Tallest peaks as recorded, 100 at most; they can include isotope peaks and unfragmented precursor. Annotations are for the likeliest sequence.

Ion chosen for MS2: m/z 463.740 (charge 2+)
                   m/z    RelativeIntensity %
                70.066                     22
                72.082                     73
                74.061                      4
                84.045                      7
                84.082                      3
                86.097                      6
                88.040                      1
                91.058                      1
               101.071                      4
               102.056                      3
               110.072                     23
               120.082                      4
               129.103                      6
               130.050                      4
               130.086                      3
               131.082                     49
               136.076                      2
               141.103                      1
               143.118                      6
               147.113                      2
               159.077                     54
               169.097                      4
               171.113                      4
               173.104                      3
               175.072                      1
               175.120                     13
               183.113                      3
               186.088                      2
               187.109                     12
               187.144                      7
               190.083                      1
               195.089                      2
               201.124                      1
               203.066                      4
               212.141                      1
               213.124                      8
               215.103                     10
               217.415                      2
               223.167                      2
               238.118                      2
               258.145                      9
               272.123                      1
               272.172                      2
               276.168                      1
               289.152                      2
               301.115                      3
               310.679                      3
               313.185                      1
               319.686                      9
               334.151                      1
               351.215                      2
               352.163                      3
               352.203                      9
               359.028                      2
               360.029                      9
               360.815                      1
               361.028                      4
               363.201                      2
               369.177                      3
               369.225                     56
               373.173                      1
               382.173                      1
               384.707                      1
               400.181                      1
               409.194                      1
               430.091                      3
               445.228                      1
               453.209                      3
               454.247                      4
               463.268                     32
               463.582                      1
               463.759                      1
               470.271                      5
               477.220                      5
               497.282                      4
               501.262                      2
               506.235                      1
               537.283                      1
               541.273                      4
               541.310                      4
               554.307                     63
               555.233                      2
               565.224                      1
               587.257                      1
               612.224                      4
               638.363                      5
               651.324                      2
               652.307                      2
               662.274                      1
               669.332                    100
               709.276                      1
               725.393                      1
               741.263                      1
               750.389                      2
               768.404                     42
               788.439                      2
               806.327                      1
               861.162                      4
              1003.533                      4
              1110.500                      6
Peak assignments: 175.120 y1 +R, 272.172 y2 +P, 369.225 y3 +P, 497.282 y4 +Q, 554.307 y5 +G, 669.332 y6 +D, 768.404 y7 +V, 384.707 y7++, 159.077 b2 +SA, 258.145 b3 +V, 373.173 b4 +D, 351.215 y3-H2O, 352.203 y3-NH3, 537.283 y5-NH3, 651.324 y6-H2O, 652.307 y6-NH3, 750.389 y7-H2O, 131.082 a2, 143.118 int AV-CO, 171.113 int AV, 186.088 int GQ, 187.109 int VD-CO, 215.103 int VD, 272.123 int VDG, 301.115 int DGQ, 400.181 int VDGQ, 70.066 imm. P, 72.082 imm. V, 84.045 imm. Q-NH3, 88.040 imm. D, 101.071 imm. Q
Leading candidate: SAVDGQPPR (0.99)
Chemical formula: C38H63N13O14; Calculated mass: 925.4617 Da; Bond coverage: 7 of 8; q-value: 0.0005; Source protein: Chondroitin sulfate synthase 1 (CHSY1, Q86X52); Species: Homo sapiens; Precursor neutral mass: 925.465 Da; Residues whose order the peaks leave open: S1-A2

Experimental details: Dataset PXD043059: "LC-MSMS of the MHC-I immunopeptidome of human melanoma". Sample: Homo sapiens. Recorded for this sample: extract: MHC class I immunoprecipitated peptides. Undigested sample; no protease applied. Measured on orbitrap.